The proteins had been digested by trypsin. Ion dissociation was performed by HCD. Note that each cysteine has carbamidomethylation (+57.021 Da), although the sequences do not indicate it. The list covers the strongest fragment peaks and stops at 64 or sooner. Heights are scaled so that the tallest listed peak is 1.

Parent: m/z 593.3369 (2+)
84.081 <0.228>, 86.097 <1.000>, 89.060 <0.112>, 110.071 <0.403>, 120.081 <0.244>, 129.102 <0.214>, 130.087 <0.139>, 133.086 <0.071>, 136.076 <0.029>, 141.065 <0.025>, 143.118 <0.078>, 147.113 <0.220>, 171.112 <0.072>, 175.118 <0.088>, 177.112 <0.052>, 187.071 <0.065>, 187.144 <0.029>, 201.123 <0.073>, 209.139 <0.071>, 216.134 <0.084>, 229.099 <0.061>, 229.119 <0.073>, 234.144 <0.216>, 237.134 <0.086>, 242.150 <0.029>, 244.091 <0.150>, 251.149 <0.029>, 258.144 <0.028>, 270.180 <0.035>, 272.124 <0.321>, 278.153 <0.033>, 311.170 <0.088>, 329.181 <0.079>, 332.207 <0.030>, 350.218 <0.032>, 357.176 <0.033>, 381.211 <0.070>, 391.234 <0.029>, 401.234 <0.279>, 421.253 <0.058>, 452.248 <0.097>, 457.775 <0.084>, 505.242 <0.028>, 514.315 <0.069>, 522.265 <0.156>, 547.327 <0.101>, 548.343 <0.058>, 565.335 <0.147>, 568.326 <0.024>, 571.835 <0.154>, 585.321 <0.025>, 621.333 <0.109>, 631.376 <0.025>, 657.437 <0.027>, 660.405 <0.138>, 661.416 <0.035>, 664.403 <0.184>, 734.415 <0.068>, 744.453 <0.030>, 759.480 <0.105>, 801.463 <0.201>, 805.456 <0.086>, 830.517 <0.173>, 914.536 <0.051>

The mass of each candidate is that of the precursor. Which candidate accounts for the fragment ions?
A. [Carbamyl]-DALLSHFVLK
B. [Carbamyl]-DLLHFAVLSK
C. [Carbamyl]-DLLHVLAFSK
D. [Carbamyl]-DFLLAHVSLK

Which one? C, [Carbamyl]-DLLHVLAFSK. The b and y ion matches total 2 for A, 10 for B, 17 for C and 2 for D.

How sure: secure, 99%
Peak identities: {"imm. K-17": 84.081, "imm. L/I": 86.097, "imm. H": 110.071, "imm. F": 120.081, "y1-18": 129.102, "y1-17": 130.087, "y1": 147.113, "internal-HV-28": 209.139, "y2-18": 216.134, "y2": 234.144, "internal-HV": 237.134, "internal-LH": 251.149, "b2": 272.124, "b5^2": 311.170, "internal-LHV": 350.218, "y3": 381.211, "y7^2": 401.234, "internal-HVLA": 421.253, "y4": 452.248, "y8^2": 457.775, "y9^2": 514.315, "b4": 522.265, "y5-18": 547.327, "y5": 565.335, "b5": 621.333, "y6": 664.403, "b6": 734.415, "y7": 801.463, "b7": 805.456, "y8": 914.536}